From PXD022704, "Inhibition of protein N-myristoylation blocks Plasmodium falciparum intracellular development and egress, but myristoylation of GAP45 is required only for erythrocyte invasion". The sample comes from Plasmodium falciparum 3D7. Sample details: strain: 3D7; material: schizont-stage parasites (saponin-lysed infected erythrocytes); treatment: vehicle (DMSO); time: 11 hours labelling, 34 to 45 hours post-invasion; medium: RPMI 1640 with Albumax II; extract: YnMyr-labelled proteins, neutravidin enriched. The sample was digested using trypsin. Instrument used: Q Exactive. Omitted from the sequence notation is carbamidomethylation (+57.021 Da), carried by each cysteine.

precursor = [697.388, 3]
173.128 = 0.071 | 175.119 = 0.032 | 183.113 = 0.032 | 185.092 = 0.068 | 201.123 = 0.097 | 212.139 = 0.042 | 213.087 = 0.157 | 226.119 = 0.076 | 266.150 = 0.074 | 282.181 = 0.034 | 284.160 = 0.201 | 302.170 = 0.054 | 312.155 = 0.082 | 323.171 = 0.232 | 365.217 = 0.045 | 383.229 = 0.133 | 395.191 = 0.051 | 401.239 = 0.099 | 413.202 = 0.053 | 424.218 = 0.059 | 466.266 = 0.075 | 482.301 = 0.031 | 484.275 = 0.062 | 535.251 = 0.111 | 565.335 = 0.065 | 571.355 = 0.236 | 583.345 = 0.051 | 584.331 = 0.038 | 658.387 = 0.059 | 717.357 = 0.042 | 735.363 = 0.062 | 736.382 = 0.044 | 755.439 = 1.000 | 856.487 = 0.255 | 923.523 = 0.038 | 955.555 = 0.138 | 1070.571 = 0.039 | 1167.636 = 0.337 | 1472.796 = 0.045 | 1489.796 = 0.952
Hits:
1) VTTVVTPPQPDVTPSPLSVR, 99%
Calculated monoisotopic mass: 2089.1419 Da; Protein: Merozoite surface protein 1 (MSP1, Q8I0U8); Species: Plasmodium falciparum; Measured neutral mass: 2089.142 Da
Ions assigned:
175.119 y1+
571.355 y5+
658.387 y6+
755.439 y7+
856.487 y8+
955.555 y9+
1167.636 y11+
1489.796 y14+
201.123 b2+
302.170 b3+
401.239 b4+
923.523 b9+
183.113 b2-H2O+
284.160 b3-H2O+
383.229 b4-H2O+
482.301 b5-H2O+
583.345 b6-H2O+
173.128 a2+
185.092 PS internal
213.087 PD internal
226.119 PQ internal
312.155 PDV internal
323.171 PPQ internal
413.202 PDVT internal
424.218 TPPQ internal
535.251 PPQPD internal